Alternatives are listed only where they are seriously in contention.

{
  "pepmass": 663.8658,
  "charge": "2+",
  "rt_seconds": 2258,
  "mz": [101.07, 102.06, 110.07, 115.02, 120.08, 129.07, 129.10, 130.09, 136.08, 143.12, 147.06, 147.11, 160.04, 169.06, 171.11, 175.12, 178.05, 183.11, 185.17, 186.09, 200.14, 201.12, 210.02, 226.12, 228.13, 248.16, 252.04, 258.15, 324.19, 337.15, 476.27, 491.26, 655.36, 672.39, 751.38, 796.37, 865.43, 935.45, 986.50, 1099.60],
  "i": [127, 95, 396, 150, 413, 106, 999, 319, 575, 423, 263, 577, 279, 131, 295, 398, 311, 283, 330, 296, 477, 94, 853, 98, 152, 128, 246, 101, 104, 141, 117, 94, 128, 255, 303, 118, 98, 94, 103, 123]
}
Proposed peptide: QVLANEPVTVEK [high]
Elemental formula: C58H99N15O20
Theoretical neutral mass: 1325.7191 Da
Mass error: -1.5 ppm
Bond coverage: 4 of 11
Measured neutral mass: 1325.717 Da
Stretches of unproven order: Q1-V2, L3-E6, P7-V8, T9-E11
Peak identities: 147.11 -> y1, 476.27 -> y4, 672.39 -> y6, 1099.60 -> y10, 228.13 -> b2, 129.10 -> y1-H2O, 130.09 -> y1-NH3, 258.15 -> y2-H2O, 324.19 -> b3-NH3, 101.07 -> a1, 200.14 -> a2, 102.06 -> imm(E)

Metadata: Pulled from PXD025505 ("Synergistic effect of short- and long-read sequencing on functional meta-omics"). Recorded for this sample: organism: human gut metagenome; material: feces; clinical group: healthy; extract: protein fraction from sequential DNA/RNA/protein extraction, in-gel tryptic digest. Proteins were subjected to digestion with trypsin. Instrument = Q Exactive HF.